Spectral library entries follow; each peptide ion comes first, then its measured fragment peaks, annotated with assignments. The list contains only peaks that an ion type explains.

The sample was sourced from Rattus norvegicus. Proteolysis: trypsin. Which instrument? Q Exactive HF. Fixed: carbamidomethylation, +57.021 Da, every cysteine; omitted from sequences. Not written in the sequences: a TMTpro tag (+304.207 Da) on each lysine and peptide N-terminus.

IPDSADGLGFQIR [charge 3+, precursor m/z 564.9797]
```text
418.298: 100.0 = b(1)
620.351: 94.0 = y(5)
790.456: 33.9 = y(7)
630.378: 31.8 = b(3)
905.483: 24.6 = y(8)
699.399: 23.2 = b(4)-H2O
717.410: 22.6 = b(4)
960.495: 18.1 = b(7)
390.303: 17.3 = a(1)
563.330: 14.7 = y(4)
175.119: 13.0 = y(1)
305.214: 11.8 = intact tag
733.435: 11.1 = y(6)
120.081: 8.8 = imm F
282.108: 8.4 = internal PDS-H2O
486.183: 7.4 = internal PDSAD
416.261: 6.8 = y(3)
213.087: 5.5 = internal PD
770.436: 5.3 = b(5)-H2O
903.470: 4.8 = b(6)
333.156: 4.8 = internal GFQ
288.203: 4.3 = y(2)
788.447: 3.8 = b(5)
158.092: 3.8 = y(1)-NH3
300.117: 3.8 = internal PDS
271.176: 3.5 = y(2)-NH3
887.472: 3.2 = y(8)-H2O
```
How sure: 99%